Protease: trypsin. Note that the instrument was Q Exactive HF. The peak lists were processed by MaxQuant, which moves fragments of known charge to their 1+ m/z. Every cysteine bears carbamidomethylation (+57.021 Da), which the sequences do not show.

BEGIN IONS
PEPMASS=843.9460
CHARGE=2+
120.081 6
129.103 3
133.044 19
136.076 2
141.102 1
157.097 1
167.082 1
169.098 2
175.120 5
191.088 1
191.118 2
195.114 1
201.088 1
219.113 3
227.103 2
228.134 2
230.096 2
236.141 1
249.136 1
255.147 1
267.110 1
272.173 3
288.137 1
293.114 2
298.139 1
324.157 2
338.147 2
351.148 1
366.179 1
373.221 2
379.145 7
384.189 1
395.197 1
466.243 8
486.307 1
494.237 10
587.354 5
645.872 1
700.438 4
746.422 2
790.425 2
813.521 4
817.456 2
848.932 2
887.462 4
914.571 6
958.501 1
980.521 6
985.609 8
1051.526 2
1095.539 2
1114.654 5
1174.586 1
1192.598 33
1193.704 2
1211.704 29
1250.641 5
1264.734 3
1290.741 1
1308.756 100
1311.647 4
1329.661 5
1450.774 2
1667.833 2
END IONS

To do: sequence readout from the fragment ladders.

The neutral mass is 1685.877 Da for the 2+ precursor at m/z 843.9460.

y series from the C-terminal end, starting value H2O + H+ (19.018):
y1 175.120: +156.102 = R
y2 272.173: +97.053 = P
y3 373.221: +101.048 = T
y4 486.307: +113.086 = L/I
y5 587.354: +101.047 = T
y6 700.438: +113.084 = L/I
y7 813.521: +113.083 = L/I
y8 914.571: +101.050 = T
y9 985.609: +71.038 = A
y10 1114.654: +129.045 = E
y11 1211.704: +97.050 = P
y12 1308.756: +97.052 = P
From the end of the y ladder to the whole peptide (MH+): 378.13 = a stretch that the mass alone does not identify

b series, read from the N-terminus, starting from a proton (1.007):
b2 219.113: +218.106 = a gap, perhaps A + F
b3 379.145: +160.032 = C(+57.02)

Together the steps give <218.106>CPPEATLLTLTPR, with each open stretch written as its mass. Read L as L or I.

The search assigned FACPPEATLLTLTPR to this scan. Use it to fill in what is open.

FA weighs 218.106, for the gap of 218.106.
Total: 1685.881 Da calculated, 1685.877 Da from the precursor.

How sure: confident, 99%
Fragment assignments:
- imm(F), 120.081
- imm(C(cam)), 133.044
- y1, 175.120
- a2, 191.118
- internal PP, 195.114
- internal EA, 201.088
- b2, 219.113
- internal PE, 227.103
- y2-NH3, 255.147
- y2, 272.173
- internal PEA, 298.139
- internal PPE, 324.157
- a3, 351.148
- y3, 373.221
- b3, 379.145
- internal PPEA, 395.197
- y4, 486.307
- y5, 587.354
- y12-H2O++, 645.872
- y6, 700.438
- y7, 813.521
- y8, 914.571
- y9, 985.609
- y10, 1114.654
- y11-H2O, 1193.704
- y11, 1211.704
- y12-H2O, 1290.741
- y12, 1308.756
- y13-H2O, 1450.774